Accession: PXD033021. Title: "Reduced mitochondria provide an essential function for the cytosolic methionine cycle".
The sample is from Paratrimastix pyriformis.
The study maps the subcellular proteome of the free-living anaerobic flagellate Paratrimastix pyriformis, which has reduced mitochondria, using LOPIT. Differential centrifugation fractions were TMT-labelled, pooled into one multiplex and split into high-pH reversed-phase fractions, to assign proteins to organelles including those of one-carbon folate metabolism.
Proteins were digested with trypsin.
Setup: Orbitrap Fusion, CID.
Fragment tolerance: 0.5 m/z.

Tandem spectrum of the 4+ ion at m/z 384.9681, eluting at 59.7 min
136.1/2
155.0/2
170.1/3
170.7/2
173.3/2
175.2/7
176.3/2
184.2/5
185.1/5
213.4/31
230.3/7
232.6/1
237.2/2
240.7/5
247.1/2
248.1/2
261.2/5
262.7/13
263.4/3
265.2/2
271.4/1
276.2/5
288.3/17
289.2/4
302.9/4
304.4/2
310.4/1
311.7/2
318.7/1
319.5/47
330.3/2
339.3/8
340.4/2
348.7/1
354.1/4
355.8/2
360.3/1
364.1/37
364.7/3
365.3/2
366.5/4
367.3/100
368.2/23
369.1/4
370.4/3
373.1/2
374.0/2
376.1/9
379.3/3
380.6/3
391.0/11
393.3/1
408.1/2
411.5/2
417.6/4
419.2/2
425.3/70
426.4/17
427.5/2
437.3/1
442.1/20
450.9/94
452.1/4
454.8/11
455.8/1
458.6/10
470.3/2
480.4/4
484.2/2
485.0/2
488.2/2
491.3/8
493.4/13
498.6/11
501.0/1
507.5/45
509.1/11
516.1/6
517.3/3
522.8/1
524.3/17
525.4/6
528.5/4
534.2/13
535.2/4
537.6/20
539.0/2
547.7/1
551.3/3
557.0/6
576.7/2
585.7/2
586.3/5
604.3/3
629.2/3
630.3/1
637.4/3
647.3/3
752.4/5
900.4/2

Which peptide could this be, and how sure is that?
{"[TMT6plex]-HPGTYDIVHIR": "very strong, 99%"}

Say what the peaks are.
y1 175.2
y2 288.3
y3 425.3
y4 524.3
y4++ 262.7
y5 637.4
y5++ 319.5
y7++ 458.6
y8++ 509.1
y9++ 537.6
y10+++ 391.0
b1 367.3
b1++ 184.2
b3++ 261.2
b6++ 450.9
b7++ 507.5
b8++ 557.0
b6-H2O++ 442.1
a1 339.3
a3 493.4
y5+++ or y3++ 213.4
b1 isotope 368.2
y3 isotope 426.4
y4 isotope 525.4

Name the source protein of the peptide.
40S ribosomal protein S4 (PAPYR_1724, A0ABQ8UVP0), residues 201 to 211.

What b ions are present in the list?
b1, b3, b6, b7 and b8.